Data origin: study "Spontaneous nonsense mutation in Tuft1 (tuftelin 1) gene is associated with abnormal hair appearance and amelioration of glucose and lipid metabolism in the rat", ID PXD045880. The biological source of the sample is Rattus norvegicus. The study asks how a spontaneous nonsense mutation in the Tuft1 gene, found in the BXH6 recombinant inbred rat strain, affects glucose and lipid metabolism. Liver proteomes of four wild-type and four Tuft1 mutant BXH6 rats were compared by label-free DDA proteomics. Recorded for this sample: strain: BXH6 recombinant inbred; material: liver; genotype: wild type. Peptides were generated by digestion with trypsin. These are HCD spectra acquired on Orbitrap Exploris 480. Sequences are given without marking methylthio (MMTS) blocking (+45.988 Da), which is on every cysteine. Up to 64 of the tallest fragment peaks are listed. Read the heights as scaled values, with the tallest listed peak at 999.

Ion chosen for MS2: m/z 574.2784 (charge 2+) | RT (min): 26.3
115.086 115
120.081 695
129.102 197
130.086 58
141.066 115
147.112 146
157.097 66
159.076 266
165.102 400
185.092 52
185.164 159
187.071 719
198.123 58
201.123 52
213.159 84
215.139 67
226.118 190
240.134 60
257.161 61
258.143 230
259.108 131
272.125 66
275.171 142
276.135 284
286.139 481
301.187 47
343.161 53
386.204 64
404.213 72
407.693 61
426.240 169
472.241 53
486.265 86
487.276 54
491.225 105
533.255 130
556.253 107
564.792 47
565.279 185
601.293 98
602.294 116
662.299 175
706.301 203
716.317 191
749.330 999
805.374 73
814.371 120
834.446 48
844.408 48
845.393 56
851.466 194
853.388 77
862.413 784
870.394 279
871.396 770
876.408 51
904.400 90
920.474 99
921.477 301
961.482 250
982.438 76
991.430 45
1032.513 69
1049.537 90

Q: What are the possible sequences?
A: GEVLSEEEQK
Assignment confidence: near certain
Next best: n/a

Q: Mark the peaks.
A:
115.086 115 ?
120.081 695 ?
129.102 197 y1-H2O
130.086 58 y1-NH3
141.066 115 ?
147.112 146 y1
157.097 66 ?
159.076 266 a2
165.102 400 ?
185.092 52 ?
185.164 159 int(VL-CO)
187.071 719 b2
198.123 58 ?
201.123 52 int(LS)
213.159 84 int(VL)
215.139 67 ?
226.118 190 ?
240.134 60 ?
257.161 61 y2-H2O
258.143 230 a3
259.108 131 ?
272.125 66 ?
275.171 142 y2
276.135 284 ?
286.139 481 b3
301.187 47 ?
343.161 53 ?
386.204 64 y3-H2O
404.213 72 y3
407.693 61 ?
426.240 169 ?
472.241 53 y8-H2O++
486.265 86 ?
487.276 54 ?
491.225 105 ?
533.255 130 y4
556.253 107 ?
564.792 47 ?
565.279 185 ?
601.293 98 ?
602.294 116 ?
662.299 175 y5
706.301 203 ?
716.317 191 ?
749.330 999 y6
805.374 73 ?
814.371 120 ?
834.446 48 ?
844.408 48 y7-H2O
845.393 56 y7-NH3
851.466 194 ?
853.388 77 ?
862.413 784 y7
870.394 279 ?
871.396 770 ?
876.408 51 ?
904.400 90 ?
920.474 99 ?
921.477 301 ?
961.482 250 y8
982.438 76 ?
991.430 45 ?
1032.513 69 ?
1049.537 90 ?

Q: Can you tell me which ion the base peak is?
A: m/z 749.330 is y6: the last 6 residues (SEEEQK), charge 1+.

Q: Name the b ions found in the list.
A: b2 and b3.